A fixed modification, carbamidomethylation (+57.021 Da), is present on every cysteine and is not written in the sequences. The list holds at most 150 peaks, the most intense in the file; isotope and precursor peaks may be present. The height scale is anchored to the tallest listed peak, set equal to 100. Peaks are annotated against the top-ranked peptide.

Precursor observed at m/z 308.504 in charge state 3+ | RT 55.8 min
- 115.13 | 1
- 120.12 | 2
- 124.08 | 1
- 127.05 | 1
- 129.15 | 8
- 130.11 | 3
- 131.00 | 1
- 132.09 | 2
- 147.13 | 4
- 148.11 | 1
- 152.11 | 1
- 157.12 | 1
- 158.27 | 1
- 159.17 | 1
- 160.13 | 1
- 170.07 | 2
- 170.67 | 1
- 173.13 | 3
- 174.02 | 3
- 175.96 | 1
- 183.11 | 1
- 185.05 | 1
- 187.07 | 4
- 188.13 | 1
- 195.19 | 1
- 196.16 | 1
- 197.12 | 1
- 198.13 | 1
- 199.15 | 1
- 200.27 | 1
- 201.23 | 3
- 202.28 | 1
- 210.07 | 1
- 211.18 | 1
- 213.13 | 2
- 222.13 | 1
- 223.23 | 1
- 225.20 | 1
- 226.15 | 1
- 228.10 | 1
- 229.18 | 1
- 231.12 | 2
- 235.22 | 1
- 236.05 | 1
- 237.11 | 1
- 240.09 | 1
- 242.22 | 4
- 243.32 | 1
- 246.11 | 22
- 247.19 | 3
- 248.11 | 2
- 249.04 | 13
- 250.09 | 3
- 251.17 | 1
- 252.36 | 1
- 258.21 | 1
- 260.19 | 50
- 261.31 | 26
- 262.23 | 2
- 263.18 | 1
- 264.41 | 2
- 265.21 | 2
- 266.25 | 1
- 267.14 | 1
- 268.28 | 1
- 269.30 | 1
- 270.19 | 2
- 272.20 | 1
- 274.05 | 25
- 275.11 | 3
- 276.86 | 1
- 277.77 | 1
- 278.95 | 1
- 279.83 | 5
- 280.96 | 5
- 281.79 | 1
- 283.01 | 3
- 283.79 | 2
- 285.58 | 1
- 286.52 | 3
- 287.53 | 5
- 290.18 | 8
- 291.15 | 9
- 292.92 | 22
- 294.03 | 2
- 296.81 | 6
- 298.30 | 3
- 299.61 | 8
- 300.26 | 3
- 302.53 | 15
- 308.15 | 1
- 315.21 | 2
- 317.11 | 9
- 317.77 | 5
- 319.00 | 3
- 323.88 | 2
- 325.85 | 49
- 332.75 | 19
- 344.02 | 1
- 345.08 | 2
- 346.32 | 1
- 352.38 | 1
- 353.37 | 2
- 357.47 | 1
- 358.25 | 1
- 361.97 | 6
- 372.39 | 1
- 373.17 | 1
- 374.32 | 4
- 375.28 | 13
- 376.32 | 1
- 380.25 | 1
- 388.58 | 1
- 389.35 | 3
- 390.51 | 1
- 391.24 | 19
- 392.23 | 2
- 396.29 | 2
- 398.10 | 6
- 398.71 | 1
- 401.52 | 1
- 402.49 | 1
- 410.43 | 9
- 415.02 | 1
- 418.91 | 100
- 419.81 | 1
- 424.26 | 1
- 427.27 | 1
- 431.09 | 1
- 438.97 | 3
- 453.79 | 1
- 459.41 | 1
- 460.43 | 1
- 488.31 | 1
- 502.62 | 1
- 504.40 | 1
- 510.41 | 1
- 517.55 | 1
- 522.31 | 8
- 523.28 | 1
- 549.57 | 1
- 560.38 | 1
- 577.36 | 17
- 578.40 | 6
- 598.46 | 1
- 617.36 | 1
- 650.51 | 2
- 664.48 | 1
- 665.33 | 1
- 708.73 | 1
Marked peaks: y1+ (147.13) | y2+ (260.19) | y3+ (375.28) | y4+ (522.31) | y5+ (650.51) | y5++ (325.85) | y6++ (418.91) | b2+ (274.05) | b5++ (332.75) | b6++ (389.35) | y1-H2O+ (129.15) | a2+ (246.11) | precursor-H2O+++ (302.53) | immonium F (120.12) | y3+ isotope (376.32) | y4+ isotope (523.28)
Best hit: SWKFDIK (confidence 0.99)
PTMs: none; Formula: C45H66N10O11; Matched intensity: 49%; Backbone bonds with an ion: 6 of 6; Organism: Bacillus subtilis; Precursor neutral mass: 922.490 Da

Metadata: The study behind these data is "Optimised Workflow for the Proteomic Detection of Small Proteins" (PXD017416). The specimen is from Bacillus subtilis subsp. subtilis str. 168. Sample details: strain: 168 trp+; material: cells; extract: Lys-C digest; method: LTQ Orbitrap Elite, CID. Fragmentation method: CID. MS2 resolution: low (0.5 m/z tolerance).